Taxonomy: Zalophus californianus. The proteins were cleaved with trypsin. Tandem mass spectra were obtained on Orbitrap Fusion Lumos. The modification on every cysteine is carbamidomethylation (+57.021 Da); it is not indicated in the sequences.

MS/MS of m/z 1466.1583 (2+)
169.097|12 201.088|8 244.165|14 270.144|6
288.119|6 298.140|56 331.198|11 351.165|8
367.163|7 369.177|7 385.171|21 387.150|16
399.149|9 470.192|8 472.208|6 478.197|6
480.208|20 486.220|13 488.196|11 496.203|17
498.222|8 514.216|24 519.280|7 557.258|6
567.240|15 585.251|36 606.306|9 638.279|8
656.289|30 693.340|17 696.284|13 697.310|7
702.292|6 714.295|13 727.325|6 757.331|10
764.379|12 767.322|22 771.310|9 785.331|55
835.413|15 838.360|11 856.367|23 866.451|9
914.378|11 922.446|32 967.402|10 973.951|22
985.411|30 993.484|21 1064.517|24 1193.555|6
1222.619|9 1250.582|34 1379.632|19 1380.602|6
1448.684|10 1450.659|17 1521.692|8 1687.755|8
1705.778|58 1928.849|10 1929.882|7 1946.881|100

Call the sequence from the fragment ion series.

A precursor at m/z 1466.1583 with charge 2+ means a neutral mass of 2930.302 Da.

For the y series, read from the C-terminus and start from water plus a proton (19.018):
y2 244.165: +225.147 = a gap, perhaps K + P
y3 331.198: +87.033 = S
y5 519.280: +188.082 = a gap, perhaps S + T
y6 606.306: +87.026 = S
y7 693.340: +87.034 = S
y8 764.379: +71.039 = A
y9 835.413: +71.034 = A
y10 922.446: +87.033 = S
y11 993.484: +71.038 = A
y12 1064.517: +71.033 = A
y13 1193.555: +129.038 = E
y14 1250.582: +57.027 = G
y15 1379.632: +129.050 = E
y16 1450.659: +71.027 = A
y17 1521.692: +71.033 = A
y19 1705.778: +184.086 = a gap, perhaps P + S
y? 1946.881: +241.103 = a gap, not read here
Whole peptide (MH+) minus the last y ion: 984.43 = a gap, not read here

Stepping through the b ions from the N-terminus, beginning from a proton (1.007):
b2 201.088: +200.081 = a gap, perhaps A + E
b3 298.140: +97.052 = P
b4 369.177: +71.037 = A
b5 498.222: +129.045 = E
b6 585.251: +87.029 = S
b7 714.295: +129.044 = E
b8 785.331: +71.036 = A
b9 856.367: +71.036 = A
b10 985.411: +129.044 = E

What the steps support is <gap 200.081>PAESEAAE<gap 241.103><gap 184.086>AAEGEAASAASS<gap 188.082>S<gap 225.147>; they leave the rest open.

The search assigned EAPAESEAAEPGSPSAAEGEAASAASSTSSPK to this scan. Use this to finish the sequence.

EA weighs 200.080, for the gap of 200.081.
PGS weighs 241.106, for the gap of 241.103.
PS weighs 184.085, for the gap of 184.086.
TS weighs 188.080, for the gap of 188.082.
PK weighs 225.148, for the gap of 225.147.
Calculated mass 2930.290 Da; observed 2930.302 Da.

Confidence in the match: very strong
Peak labels:
m/z 1946.881: y22+
m/z 1705.778: y19+
m/z 298.140: b3+
m/z 785.331: b8+
m/z 585.251: b6+
m/z 1250.582: y14+
m/z 922.446: y10+
m/z 985.411: b10+
m/z 514.216: int PAESE
m/z 1064.517: y12+
m/z 856.367: b9+
m/z 973.951: y22++
m/z 767.322: b8-H2O+
m/z 993.484: y11+
m/z 385.171: int PAES
m/z 480.208: b5-H2O+
m/z 1379.632: y15+
m/z 693.340: y7+
m/z 1450.659: y16+
m/z 387.150: int AEGE
m/z 567.240: b6-H2O+
m/z 835.413: y9+
m/z 244.165: y2+
m/z 696.284: b7-H2O+
m/z 714.295: b7+
m/z 764.379: y8+
m/z 169.097: int AP
m/z 838.360: b9-H2O+
m/z 331.198: y3+
m/z 757.331: a8+
m/z 967.402: b10-H2O+
m/z 606.306: y6+
m/z 1687.755: y19-H2O+
m/z 498.222: b5+
m/z 201.088: b2+
m/z 1521.692: y17+
m/z 351.165: b4-H2O+
m/z 519.280: y5+
m/z 369.177: b4+
m/z 1929.882: y22-NH3+
m/z 1193.555: y13+
m/z 270.144: a3+
m/z 288.119: int AES
m/z 557.258: a6+